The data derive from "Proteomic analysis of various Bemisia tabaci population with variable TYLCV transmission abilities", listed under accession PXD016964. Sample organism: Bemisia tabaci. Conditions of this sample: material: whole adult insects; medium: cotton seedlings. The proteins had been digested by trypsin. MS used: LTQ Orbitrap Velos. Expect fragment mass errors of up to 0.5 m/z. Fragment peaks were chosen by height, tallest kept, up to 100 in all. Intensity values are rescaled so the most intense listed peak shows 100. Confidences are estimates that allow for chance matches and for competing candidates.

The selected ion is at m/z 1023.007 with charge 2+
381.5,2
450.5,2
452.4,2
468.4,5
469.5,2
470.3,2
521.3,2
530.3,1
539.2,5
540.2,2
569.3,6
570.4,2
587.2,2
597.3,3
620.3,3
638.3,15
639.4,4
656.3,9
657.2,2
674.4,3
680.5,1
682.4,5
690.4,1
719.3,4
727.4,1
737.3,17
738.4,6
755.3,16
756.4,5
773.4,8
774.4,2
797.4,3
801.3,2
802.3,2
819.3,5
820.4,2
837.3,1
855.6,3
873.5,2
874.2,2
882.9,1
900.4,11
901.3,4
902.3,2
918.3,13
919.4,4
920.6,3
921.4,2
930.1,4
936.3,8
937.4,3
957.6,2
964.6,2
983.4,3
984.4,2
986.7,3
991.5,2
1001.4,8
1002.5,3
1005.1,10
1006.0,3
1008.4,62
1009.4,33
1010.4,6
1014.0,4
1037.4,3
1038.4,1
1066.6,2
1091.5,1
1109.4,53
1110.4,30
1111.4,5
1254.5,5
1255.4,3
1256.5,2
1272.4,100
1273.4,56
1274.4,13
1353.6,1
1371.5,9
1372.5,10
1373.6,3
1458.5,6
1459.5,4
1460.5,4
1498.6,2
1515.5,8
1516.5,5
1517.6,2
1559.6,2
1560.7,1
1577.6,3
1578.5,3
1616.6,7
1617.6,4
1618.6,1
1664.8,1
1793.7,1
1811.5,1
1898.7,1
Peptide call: VSIETGSVYTPNDLTSFSK (very high, 99%)
Modifications: none | Formula: C90H141N21O33 | Calculated monoisotopic mass: 2044.0001 Da | Bonds covered: 10 of 18 | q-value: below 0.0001 | Species: Bemisia tabaci | Order not fixed by the main ion series: V1-I3, G6-S7, P11-D13, L14-T15, S16-S18
Peak annotations:
b7-H2O: 656.3
b7-H2O isotope: 657.2
y6: 682.4
b8-H2O: 755.3
b8-H2O isotope: 756.4
b8: 773.4
b8 isotope: 774.4
y16^2+: 873.5
b9-H2O: 918.3
b9-H2O isotope: 919.4
b9: 936.3
b9 isotope: 937.4
y9: 1008.4
y9 isotope: 1009.4
p-H2O^2+: 1014.0
b10: 1037.4
b10 isotope: 1038.4
y10: 1109.4
y10 isotope: 1110.4
y11-H2O: 1254.5
y11: 1272.4
y11 isotope: 1273.4
y12: 1371.5
y14: 1515.5
y14 isotope: 1516.5
b15-H2O: 1559.6
b15: 1577.6
b15 isotope: 1578.5
y15: 1616.6
y15 isotope: 1617.6
b17-H2O: 1793.7
b18: 1898.7